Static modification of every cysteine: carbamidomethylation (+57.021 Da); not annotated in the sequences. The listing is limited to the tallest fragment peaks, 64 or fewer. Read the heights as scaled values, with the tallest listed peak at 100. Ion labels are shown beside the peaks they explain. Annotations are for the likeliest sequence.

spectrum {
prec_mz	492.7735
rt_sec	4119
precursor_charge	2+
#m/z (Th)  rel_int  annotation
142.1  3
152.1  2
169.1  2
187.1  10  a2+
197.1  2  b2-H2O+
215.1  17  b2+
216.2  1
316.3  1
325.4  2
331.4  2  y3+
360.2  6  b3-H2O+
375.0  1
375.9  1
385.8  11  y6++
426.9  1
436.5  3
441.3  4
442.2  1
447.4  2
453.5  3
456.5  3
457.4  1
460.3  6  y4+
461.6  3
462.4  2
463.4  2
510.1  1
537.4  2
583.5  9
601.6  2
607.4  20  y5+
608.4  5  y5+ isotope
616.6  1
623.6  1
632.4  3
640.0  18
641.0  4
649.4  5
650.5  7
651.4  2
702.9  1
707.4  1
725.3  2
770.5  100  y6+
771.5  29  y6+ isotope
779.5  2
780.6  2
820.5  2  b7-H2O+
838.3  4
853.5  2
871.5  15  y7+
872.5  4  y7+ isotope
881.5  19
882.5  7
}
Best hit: LTYFEAIK [near certain, 99%]
Modified residues: none
Chemical formula: C48H73N9O13
Monoisotopic mass: 983.5328 Da
Precursor error: -0.3 ppm
Organism: Mesomycoplasma hyopneumoniae
Order not shown by the fragments: A6-K8

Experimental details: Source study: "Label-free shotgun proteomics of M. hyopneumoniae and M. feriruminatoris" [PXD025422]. The study's record names Mesomycoplasma hyopneumoniae 232 and Mycoplasma feriruminatoris. Recorded for this sample: strain: 232; material: cells; medium: Hayflick medium without glucose with 0.5% sodium pyruvate; time: 48 h growth. The protease used was trypsin. For these measurements the instrument was LTQ Orbitrap Velos and fragmentation was done by CID. Fragments were measured at unit resolution, so match them within 0.5 m/z.